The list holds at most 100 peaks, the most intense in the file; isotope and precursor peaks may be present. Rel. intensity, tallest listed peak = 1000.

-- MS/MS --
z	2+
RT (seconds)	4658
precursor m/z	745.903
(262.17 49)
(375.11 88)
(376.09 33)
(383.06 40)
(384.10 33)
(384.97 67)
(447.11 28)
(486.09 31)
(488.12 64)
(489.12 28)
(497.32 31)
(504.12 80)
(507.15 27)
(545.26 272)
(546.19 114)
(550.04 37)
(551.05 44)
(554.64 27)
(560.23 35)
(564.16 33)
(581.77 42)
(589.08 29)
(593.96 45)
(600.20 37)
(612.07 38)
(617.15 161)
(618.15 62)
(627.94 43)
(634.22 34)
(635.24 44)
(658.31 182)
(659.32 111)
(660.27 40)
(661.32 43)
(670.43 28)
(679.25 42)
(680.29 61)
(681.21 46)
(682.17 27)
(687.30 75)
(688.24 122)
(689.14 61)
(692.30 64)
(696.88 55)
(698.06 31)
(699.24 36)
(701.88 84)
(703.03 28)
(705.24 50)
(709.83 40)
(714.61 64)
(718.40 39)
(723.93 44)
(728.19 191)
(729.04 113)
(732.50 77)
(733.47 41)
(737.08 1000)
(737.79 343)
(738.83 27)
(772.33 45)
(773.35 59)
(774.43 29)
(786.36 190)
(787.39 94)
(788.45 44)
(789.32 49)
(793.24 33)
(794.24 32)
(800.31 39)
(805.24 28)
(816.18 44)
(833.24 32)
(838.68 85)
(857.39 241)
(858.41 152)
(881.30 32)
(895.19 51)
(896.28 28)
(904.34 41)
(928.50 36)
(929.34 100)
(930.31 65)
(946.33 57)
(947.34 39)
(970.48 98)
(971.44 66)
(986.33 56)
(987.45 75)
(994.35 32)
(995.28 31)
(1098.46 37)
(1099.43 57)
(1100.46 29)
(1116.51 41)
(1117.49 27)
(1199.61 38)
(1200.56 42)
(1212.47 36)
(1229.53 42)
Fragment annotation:
y2	262.17
y3	375.11
y4	488.12
y5	545.26
y6	658.31
y7	786.36
y8	857.39
y9	970.48
y11	1199.61
b5	634.22
b6	705.24
b7	833.24
b8	946.33
b10	1116.51
b11	1229.53
b4-NH3	504.12
b5-NH3	617.15
b6-H2O	687.30
b6-NH3	688.24
b8-NH3	929.34
b9-NH3	986.33
b10-NH3	1099.43
b11-NH3	1212.47
prec-H2O 2+	737.08
prec-NH3 2+	737.79
y4 M+1	489.12
y5 M+1	546.19
b5-NH3 M+1	618.15
b6-NH3 M+1	689.14
y7 M+1	787.39
y8 M+1	858.41
b8-NH3 M+1	930.31
b8 M+1	947.34
y9 M+1	971.44
b10-NH3 M+1	1100.46
b10 M+1	1117.49
Putative IDs:
1. QM(+31.99)TQLAQLGLLSR, probability 0.90
Mods: dioxidation on M2
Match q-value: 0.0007
From protein: Uronate isomerase (uxaC, Q8XAI7)
Organism: Escherichia coli
Order not shown by the fragments: Q1-M2, T3-Q4, S12-R13

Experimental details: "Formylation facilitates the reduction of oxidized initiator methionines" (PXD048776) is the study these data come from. Species of origin: Escherichia coli. Recorded for this sample: method: C18 nanoLC, Orbitrap Fusion Lumos, positive mode, DDA CID. The peptides result from digestion with trypsin. Peptide fragmentation: CID. Fragment tolerance: 0.5 m/z.